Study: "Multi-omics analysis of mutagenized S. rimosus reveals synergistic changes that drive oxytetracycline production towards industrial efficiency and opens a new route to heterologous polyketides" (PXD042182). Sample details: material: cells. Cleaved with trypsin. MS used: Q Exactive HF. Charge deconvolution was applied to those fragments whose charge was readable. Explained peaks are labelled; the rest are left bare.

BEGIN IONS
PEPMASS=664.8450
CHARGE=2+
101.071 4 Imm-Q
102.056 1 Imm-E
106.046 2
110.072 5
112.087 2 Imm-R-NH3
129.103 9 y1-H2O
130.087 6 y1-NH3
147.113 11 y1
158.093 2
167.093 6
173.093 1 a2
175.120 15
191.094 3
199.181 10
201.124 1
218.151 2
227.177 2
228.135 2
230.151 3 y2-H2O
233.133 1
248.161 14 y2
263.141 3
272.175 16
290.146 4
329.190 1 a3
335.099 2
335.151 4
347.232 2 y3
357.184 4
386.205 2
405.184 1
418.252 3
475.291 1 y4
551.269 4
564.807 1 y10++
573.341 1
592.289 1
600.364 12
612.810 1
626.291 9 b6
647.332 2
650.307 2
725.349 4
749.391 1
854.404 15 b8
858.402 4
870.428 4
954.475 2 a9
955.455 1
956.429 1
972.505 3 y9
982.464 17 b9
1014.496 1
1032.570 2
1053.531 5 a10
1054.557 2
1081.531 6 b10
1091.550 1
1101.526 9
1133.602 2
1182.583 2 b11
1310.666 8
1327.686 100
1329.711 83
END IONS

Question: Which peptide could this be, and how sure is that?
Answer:
#1 AERPGDVEQVTK (99%)

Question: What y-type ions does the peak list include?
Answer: y1, y2, y3, y4, y9 and y10.

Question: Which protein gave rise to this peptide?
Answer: DUF5129 domain-containing protein (SRIMR7_04930, A0ABY3YVE8), residues 281 to 292.

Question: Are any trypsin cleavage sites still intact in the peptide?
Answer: The peptide contains none.

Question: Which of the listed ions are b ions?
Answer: b6, b8, b9, b10 and b11.